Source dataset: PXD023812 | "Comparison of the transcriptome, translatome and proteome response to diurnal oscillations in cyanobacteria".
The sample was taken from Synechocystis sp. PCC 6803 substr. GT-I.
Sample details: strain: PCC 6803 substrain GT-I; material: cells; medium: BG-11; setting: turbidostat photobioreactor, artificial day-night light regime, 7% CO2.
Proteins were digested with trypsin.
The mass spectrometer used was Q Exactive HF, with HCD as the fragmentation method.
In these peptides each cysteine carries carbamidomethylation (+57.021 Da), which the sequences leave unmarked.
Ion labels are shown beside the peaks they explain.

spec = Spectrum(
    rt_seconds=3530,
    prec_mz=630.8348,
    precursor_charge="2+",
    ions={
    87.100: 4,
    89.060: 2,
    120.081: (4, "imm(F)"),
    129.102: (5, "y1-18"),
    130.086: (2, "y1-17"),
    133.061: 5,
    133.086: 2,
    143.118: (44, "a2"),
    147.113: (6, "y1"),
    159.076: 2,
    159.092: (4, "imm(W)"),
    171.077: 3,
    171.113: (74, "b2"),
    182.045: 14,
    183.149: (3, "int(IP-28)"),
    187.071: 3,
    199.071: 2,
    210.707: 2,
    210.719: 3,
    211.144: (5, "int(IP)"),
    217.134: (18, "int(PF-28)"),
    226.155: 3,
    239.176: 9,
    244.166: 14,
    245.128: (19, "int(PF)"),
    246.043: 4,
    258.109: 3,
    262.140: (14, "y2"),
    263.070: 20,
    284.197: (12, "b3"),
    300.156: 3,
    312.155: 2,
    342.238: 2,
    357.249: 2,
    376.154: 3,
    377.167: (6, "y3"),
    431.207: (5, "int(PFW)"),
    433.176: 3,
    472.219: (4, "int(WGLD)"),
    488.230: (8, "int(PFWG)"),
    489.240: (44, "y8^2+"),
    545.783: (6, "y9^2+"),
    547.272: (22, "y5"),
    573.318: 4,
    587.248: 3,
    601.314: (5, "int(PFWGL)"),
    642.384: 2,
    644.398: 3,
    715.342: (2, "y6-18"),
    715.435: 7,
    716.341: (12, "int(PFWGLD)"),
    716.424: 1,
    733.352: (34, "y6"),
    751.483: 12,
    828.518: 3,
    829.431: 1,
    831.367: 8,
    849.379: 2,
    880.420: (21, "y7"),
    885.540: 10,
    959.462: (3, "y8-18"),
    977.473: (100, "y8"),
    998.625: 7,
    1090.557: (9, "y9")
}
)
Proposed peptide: AVIPFWGLDDK
Reliability: 0.99
Modifications: none; Formula: C61H89N13O16; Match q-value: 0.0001; Protein match: Sll1071 protein (sll1071, P73281); Precursor neutral mass: 1259.655 Da; Residues the ladder does not order: A1-V2, G7-L8
Another precursor seems to contribute: DM[Oxidation]LGLASSLLPK, 2+, precursor 630.85. Ions: y2 at 244.166; b2 at 263.070; y3 at 357.249; b3 at 376.154; b4 at 433.176; y6 at 644.398; y7 at 715.435; y8 at 828.518; y9 at 885.540; y10 at 998.625